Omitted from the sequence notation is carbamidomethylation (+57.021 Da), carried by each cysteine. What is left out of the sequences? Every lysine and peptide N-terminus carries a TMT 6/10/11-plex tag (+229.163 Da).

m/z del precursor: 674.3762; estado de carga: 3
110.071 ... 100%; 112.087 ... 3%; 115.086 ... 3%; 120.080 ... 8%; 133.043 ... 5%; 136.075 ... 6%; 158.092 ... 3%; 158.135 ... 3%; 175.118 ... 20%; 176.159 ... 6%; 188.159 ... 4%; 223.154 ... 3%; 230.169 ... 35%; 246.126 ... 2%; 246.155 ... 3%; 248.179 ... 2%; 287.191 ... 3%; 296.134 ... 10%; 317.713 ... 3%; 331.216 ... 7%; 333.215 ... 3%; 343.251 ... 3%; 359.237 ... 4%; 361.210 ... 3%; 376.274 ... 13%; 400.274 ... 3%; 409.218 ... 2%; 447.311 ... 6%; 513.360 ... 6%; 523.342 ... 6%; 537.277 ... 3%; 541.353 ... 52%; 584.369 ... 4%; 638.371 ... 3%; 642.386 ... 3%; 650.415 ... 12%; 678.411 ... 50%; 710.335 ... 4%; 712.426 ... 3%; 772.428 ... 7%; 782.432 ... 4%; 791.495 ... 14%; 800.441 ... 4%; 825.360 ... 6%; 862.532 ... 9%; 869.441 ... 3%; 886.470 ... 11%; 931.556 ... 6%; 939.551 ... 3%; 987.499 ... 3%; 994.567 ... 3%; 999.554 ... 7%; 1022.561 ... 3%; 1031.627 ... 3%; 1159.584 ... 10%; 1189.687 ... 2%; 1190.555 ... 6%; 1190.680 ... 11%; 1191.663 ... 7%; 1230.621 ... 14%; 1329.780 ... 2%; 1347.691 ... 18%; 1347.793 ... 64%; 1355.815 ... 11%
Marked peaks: y1 175.118 | y2 246.155 | y3 359.237 | y7 772.428 | y8 886.470 | y9 999.554 | y10 1159.584 | y11 1230.621 | b1 331.216 | b3 541.353 | b4 678.411 | b5 791.495 | b6 862.532 | b7 1022.561 | y1-NH3 158.092 | y8-NH3 869.441 | b3-H2O 523.342 | a2 400.274 | a3 513.360 | a4 650.415 | a7 994.567 | immonium H 110.071 | immonium R-NH3 112.087 | immonium C(cam) 133.043 | tag ion 230.169
Match: TPLHIACLNGNLEIAR (confidence 99%)
Molecular formula: C85[13C]4H150N25[15N]O25S | Error: -1.1 ppm | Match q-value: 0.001 | From protein: asparaginase (NEMVEDRAFT_v1g83566, A7RJ51) | Residues: 444-459 | Organism: Nematostella vectensis | Precursor neutral mass: 2020.107 Da | Order not fixed by the main ion series: P2-L3, G10-E13

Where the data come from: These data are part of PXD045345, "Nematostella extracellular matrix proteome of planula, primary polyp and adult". The sample comes from Nematostella vectensis. Experimental condition: material: decellularized mesoglea (extracellular matrix). The sample was digested using trypsin. Which instrument? Q Exactive.